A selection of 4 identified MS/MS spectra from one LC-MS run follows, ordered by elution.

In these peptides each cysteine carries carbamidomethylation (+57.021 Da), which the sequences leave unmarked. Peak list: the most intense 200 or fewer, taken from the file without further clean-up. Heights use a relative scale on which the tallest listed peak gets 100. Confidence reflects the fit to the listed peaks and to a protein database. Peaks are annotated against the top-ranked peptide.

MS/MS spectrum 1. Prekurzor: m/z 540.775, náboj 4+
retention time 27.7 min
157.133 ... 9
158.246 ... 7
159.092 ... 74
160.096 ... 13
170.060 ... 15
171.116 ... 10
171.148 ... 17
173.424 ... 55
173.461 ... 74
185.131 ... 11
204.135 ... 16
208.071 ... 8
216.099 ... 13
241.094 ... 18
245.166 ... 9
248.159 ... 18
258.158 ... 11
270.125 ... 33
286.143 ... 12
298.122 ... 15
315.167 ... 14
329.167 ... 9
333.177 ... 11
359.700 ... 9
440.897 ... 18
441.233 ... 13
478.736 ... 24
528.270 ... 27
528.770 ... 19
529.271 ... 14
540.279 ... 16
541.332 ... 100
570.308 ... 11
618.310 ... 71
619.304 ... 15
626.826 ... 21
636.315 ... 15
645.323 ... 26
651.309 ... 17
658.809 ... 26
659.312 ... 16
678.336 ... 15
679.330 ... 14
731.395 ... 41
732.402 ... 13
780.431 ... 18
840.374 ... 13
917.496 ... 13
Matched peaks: 204.14 [y2+], 333.18 [y3+], 618.31 [y6+], 731.40 [y7+], 636.32 [y17+++], 478.74 [b8++], 528.27 [b9++], 658.81 [b11++], 315.17 [y3-H2O+], 528.77 [b9++ M+1], 529.27 [b9++ M+2], 659.31 [b11++ M+1], 732.40 [y7+ M+1]
Interpretation: RPKPNM[Oxidation]SEVM[Oxidation]NLIGEVEGK
P(correct): 0.90
Mods: oxidation on M6 and oxidation on M10 | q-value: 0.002 | Taxon: Fusobacterium nucleatum

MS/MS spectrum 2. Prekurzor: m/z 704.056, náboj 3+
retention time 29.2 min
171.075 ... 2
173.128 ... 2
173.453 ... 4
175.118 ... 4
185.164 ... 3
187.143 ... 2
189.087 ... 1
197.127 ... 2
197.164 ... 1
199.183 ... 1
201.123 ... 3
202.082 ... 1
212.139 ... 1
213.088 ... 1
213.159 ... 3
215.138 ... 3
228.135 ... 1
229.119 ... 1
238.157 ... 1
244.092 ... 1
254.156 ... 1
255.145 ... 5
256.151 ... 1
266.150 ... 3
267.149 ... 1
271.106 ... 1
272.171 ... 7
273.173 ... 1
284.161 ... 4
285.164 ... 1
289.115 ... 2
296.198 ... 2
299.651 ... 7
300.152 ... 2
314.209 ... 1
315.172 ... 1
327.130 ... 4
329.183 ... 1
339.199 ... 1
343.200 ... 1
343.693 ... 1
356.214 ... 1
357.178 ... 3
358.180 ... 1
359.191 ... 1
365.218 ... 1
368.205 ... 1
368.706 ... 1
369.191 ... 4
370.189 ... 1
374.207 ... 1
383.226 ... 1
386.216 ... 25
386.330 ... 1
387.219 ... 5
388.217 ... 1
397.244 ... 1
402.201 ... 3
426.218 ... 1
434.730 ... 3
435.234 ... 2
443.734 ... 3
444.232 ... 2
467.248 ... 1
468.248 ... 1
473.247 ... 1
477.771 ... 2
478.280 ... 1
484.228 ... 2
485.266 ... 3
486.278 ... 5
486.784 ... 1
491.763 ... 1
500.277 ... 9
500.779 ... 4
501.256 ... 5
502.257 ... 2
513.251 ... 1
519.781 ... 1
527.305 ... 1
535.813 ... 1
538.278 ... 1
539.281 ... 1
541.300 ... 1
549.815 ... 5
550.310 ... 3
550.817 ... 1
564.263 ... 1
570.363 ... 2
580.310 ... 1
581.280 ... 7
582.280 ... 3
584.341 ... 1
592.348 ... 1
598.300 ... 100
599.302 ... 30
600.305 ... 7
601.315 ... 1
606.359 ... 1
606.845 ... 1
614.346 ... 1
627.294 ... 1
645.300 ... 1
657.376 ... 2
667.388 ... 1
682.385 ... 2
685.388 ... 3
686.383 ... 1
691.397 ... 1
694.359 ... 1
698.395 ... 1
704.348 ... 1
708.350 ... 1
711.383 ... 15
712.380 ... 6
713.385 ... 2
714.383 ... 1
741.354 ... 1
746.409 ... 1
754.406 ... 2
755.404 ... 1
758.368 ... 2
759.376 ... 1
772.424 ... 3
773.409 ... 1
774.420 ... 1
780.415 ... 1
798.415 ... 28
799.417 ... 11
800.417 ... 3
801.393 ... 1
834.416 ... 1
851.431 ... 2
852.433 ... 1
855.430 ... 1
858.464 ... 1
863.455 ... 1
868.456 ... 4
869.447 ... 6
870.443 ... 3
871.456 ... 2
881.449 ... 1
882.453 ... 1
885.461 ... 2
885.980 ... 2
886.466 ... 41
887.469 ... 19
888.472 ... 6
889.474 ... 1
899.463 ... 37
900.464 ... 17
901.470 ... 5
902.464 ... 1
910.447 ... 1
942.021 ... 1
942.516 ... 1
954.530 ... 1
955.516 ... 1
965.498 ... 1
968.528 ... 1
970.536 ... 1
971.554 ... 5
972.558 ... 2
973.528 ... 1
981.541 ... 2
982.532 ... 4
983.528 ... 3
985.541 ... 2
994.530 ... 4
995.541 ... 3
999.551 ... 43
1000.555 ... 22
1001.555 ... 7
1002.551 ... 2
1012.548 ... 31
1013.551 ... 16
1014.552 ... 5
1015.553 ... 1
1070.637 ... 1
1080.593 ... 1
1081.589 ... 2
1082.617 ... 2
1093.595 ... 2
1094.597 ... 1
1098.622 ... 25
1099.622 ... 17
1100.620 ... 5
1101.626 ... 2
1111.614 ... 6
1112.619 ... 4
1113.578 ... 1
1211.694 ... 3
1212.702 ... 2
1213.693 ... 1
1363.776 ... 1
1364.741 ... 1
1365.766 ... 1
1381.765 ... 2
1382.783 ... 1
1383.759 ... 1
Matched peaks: 175.12 [y1+], 272.17 [y2+], 386.22 [y3+], 598.30 [y5+], 299.65 [y5++], 711.38 [y6+], 798.42 [y7+], 899.46 [y8+], 1012.55 [y9+], 1111.61 [y10+], 485.27 [b4+], 685.39 [b6+], 343.20 [b6++], 772.42 [b7+], 886.47 [b8+], 443.73 [b8++], 999.55 [b9+], 500.28 [b9++], 1098.62 [b10+], 549.82 [b10++], 1211.69 [b11+], 606.36 [b11++], 968.53 [b18++], 255.15 [y2-NH3+], 368.21 [y3-H2O+], 369.19 [y3-NH3+], 581.28 [y5-NH3+], 694.36 [y6-NH3+], 780.42 [y7-H2O+], 881.45 [y8-H2O+], 994.53 [y9-H2O+], 1093.60 [y10-H2O+], 339.20 [b3-NH3+], 468.25 [b4-NH3+], 667.39 [b6-H2O+], 754.41 [b7-H2O+], 868.46 [b8-H2O+], 869.45 [b8-NH3+], 434.73 [b8-H2O++], 981.54 [b9-H2O+], 982.53 [b9-NH3+], 491.76 [b9-NH3++], 1080.59 [b10-H2O+], 1081.59 [b10-NH3+], 541.30 [b10-NH3++], 1381.77 [b13-H2O+], 691.40 [b13-H2O++], 971.55 [a9+], 171.08 [int(TS-H2O)], 173.13 [int(IS-CO)], 185.16 [int(IV-CO)], 187.14 [int(LT-CO)], 189.09 [int(TS)], 201.12 [int(IS)], 202.08 [int(SN)], 213.09 [int(PD)], 213.16 [int(IV)], 215.14 [int(LT)], 228.14 [int(LN)], 244.09 [int(NE)], 271.11 [int(SSN-H2O)], 289.12 [int(SSN)], 296.20 [int(VLT-H2O)], 314.21 [int(VLT)], 327.13 [int(PDN)], 357.18 [int(LNE)], 402.20 [int(ISSN)], 256.15 [y2-NH3+ M+1], 273.17 [y2+ M+1], 300.15 [y5++ M+1], 358.18 [int(LNE) M+1], 387.22 [y3+ M+1], 435.23 [b8-H2O++ M+1], 444.23 [b8++ M+1], 500.78 [b9++ M+1], 582.28 [y5-NH3+ M+1], 599.30 [y5+ M+1], 600.31 [y5+ M+2], 712.38 [y6+ M+1], 713.39 [y6+ M+2], 714.38 [y6+ M+3], 755.40 [b7-H2O+ M+1], 799.42 [y7+ M+1], 800.42 [y7+ M+2], 870.44 [b8-NH3+ M+1], 882.45 [y8-H2O+ M+1], 887.47 [b8+ M+1], 888.47 [b8+ M+2], 889.47 [b8+ M+3], 900.46 [y8+ M+1], 901.47 [y8+ M+2], 972.56 [a9+ M+1], 983.53 [b9-NH3+ M+1], 995.54 [y9-H2O+ M+1], 1000.56 [b9+ M+1], 1001.56 [b9+ M+2], 1002.55 [b9+ M+3], 1013.55 [y9+ M+1], 1014.55 [y9+ M+2], 1015.55 [y9+ M+3], 1094.60 [y10-H2O+ M+1], 1099.62 [b10+ M+1], 1100.62 [b10+ M+2], 1101.63 [b10+ M+3], 1112.62 [y10+ M+1], 1212.70 [b11+ M+1]
Interpretation: KLNEISSNIVLTSIPDNPR
P(correct): 0.99
Mods: none | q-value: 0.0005 | Taxon: Fusobacterium nucleatum

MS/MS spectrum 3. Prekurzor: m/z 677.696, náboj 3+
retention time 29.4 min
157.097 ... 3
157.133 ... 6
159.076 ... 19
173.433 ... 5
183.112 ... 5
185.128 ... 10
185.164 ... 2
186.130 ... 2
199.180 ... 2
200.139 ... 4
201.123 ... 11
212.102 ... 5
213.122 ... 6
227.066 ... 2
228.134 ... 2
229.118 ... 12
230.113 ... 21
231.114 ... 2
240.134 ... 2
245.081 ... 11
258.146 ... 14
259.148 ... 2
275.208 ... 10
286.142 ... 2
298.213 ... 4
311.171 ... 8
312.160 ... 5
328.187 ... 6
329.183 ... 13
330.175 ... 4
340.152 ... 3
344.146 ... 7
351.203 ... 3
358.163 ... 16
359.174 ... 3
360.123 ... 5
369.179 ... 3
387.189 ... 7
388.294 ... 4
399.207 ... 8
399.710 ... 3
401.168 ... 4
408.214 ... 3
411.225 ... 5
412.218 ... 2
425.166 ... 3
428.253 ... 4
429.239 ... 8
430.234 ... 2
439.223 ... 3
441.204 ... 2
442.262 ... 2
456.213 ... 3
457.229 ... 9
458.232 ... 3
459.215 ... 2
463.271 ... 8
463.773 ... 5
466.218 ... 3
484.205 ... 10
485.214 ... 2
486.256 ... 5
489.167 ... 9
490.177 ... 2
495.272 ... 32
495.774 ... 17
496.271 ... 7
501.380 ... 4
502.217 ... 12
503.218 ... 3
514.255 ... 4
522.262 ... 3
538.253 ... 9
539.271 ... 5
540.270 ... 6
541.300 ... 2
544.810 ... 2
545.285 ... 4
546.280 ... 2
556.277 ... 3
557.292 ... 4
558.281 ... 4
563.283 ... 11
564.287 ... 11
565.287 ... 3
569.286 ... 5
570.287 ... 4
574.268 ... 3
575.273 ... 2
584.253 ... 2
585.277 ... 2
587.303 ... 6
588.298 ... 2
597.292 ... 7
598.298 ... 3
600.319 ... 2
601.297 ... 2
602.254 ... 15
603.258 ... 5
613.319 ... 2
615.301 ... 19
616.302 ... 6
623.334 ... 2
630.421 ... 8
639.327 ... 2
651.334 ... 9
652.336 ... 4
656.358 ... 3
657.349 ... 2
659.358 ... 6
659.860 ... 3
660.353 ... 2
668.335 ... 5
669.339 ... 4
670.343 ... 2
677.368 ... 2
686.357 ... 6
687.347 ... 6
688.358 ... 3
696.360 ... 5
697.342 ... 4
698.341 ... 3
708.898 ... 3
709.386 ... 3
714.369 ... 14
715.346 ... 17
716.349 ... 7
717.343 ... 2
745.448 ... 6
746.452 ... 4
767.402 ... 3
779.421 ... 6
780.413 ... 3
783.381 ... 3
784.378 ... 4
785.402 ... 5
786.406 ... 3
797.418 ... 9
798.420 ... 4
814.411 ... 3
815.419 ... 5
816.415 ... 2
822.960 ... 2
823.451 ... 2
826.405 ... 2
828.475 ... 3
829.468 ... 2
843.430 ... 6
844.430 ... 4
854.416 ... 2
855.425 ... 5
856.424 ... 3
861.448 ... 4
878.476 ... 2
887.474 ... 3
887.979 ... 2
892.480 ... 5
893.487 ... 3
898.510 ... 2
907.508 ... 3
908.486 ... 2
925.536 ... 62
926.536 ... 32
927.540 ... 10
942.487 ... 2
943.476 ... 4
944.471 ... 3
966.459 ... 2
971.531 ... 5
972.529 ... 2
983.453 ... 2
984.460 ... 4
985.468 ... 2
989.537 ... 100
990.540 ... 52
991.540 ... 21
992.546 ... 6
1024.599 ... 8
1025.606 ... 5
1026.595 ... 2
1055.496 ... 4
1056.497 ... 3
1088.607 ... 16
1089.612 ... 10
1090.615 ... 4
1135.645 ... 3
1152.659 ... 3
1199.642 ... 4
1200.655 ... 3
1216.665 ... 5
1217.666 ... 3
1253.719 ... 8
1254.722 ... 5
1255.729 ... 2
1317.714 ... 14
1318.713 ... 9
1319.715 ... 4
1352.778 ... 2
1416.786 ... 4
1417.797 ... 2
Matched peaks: 275.21 [y2+], 388.29 [y3+], 501.38 [y4+], 630.42 [y5+], 745.45 [y6+], 892.48 [y7+], 989.54 [y8+], 495.27 [y8++], 1088.61 [y9+], 544.81 [y9++], 1216.67 [y10+], 1317.71 [y11+], 659.36 [y11++], 1416.79 [y12+], 708.90 [y12++], 887.47 [y15++], 159.08 [b2+], 258.15 [b3+], 387.19 [b4+], 502.22 [b5+], 615.30 [b6+], 714.37 [b7+], 815.42 [b8+], 943.48 [b9+], 925.54 [y8-CH4SO+], 971.53 [y8-H2O+], 463.27 [y8-CH4SO++], 1152.66 [y10-CH4SO+], 1199.64 [y10-NH3+], 600.32 [y10-NH3++], 1253.72 [y11-CH4SO+], 1352.78 [y12-CH4SO+], 240.13 [b3-H2O+], 369.18 [b4-H2O+], 484.21 [b5-H2O+], 597.29 [b6-H2O+], 696.36 [b7-H2O+], 587.30 [a6+], 157.10 [int(GV)], 183.11 [int(VT-H2O)], 200.14 [int(QV-CO)], 201.12 [int(VT)], 212.10 [int(TQ-H2O)], 228.13 [int(QV)], 229.12 [int(VE)], 230.11 [int(TQ)], 286.14 [int(GVE)], 311.17 [int(VTQ-H2O)], 328.19 [int(DIV)], 329.18 [int(VTQ)], 340.15 [int(EDI-H2O)], 344.15 [int(VED)], 358.16 [int(EDI)], 360.12 [int(PM[Oxidation]D)], 401.17 [int(GVED)], 428.25 [int(VTQV)], 429.24 [int(DIVT)], 457.23 [int(VEDI)], 489.17 [int(PM[Oxidation]DE)], 602.25 [int(PM[Oxidation]DEL)], 231.11 [int(TQ) M+1], 259.15 [b3+ M+1], 458.23 [int(VEDI) M+1], 463.77 [y8-CH4SO++ M+1], 495.77 [y8++ M+1], 496.27 [y8++ M+2], 503.22 [b5+ M+1], 598.30 [b6-H2O+ M+1], 603.26 [int(PM[Oxidation]DEL) M+1], 616.30 [b6+ M+1], 659.86 [y11++ M+1], 746.45 [y6+ M+1], 887.98 [y15++ M+1], 893.49 [y7+ M+1], 926.54 [y8-CH4SO+ M+1], 927.54 [y8-CH4SO+ M+2], 944.47 [b9+ M+1], 972.53 [y8-H2O+ M+1], 990.54 [y8+ M+1], 991.54 [y8+ M+2], 992.55 [y8+ M+3], 1089.61 [y9+ M+1], 1090.62 [y9+ M+2], 1200.66 [y10-NH3+ M+1], 1217.67 [y10+ M+1], 1254.72 [y11-CH4SO+ M+1], 1255.73 [y11-CH4SO+ M+2], 1318.71 [y11+ M+1], 1319.72 [y11+ M+2], 1417.80 [y12+ M+1]
Interpretation: TGVEDIVTQVPM[Oxidation]DELIKK
P(correct): 0.99
Mods: oxidation on M12 | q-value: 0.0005 | Taxon: Fusobacterium nucleatum

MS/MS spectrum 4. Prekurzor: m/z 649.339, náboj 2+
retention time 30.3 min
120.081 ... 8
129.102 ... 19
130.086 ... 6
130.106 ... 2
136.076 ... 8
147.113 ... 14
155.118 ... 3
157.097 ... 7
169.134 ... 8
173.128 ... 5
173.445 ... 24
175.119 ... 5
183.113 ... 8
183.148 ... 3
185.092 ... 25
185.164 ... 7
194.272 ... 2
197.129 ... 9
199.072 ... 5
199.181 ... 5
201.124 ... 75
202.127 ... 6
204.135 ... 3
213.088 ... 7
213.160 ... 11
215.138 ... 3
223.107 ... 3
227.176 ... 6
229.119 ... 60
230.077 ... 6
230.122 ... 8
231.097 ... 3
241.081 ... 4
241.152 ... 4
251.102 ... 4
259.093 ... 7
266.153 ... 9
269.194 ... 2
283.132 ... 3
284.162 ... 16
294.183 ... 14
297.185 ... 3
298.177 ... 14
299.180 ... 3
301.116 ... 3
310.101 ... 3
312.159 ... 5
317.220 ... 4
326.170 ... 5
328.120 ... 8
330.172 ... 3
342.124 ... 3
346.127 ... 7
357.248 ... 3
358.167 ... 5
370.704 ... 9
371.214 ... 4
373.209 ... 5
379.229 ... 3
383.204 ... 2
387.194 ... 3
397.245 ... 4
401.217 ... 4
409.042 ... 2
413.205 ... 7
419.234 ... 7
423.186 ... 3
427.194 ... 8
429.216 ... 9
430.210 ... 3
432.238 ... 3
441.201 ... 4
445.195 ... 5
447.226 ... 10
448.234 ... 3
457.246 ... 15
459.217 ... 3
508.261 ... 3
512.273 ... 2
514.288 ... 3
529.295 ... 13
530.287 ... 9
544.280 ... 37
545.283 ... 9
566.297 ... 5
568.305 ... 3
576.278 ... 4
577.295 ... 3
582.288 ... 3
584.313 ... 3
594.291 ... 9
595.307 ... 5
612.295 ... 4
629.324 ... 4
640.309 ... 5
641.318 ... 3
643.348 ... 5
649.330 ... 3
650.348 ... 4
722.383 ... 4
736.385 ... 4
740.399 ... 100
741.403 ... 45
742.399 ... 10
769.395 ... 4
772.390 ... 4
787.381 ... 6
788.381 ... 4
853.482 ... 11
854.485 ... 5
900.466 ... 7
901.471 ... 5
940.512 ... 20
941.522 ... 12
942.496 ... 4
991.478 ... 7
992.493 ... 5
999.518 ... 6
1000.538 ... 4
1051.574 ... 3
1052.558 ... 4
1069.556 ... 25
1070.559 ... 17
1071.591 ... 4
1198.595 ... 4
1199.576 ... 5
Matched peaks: 147.11 [y1+], 294.18 [y2+], 457.25 [y3+], 544.28 [y4+], 643.35 [y5+], 740.40 [y6+], 370.70 [y6++], 853.48 [y7+], 940.51 [y8+], 1069.56 [y9+], 1198.60 [y10+], 229.12 [b2+], 358.17 [b3+], 445.20 [b4+], 129.10 [y1-H2O+], 130.09 [y1-NH3+], 722.38 [y6-H2O+], 736.39 [b7-H2O+], 201.12 [a2+], 330.17 [a3+], 169.13 [int(PV-CO)], 197.13 [int(PV)], 223.11 [int(SY-CO)], 231.10 [int(EE-CO)], 241.08 [int(EE-H2O)], 251.10 [int(SY)], 259.09 [int(EE)], 284.16 [int(PVS)], 298.18 [int(SLP)], 346.13 [int(EES)], 397.25 [int(SLPV)], 447.23 [int(PVSY)], 594.29 [int(PVSYF)], 120.08 [immonium F], 136.08 [immonium Y], 130.11 [y1-H2O+ M+1], 202.13 [a2+ M+1], 230.12 [b2+ M+1], 299.18 [int(SLP) M+1], 448.23 [int(PVSY) M+1], 545.28 [y4+ M+1], 741.40 [y6+ M+1], 854.49 [y7+ M+1], 941.52 [y8+ M+1], 1070.56 [y9+ M+1]
Interpretation: VEESLPVSYFK
P(correct): 0.99
Mods: none | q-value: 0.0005 | Taxon: Fusobacterium nucleatum

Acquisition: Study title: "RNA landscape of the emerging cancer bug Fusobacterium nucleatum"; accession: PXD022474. The biological material was derived from Fusobacterium nucleatum subsp. nucleatum ATCC 23726. Sample conditions: strain: ATCC 23726. Digestion protease: trypsin. The spectra come from Orbitrap Fusion, and fragmentation was by HCD.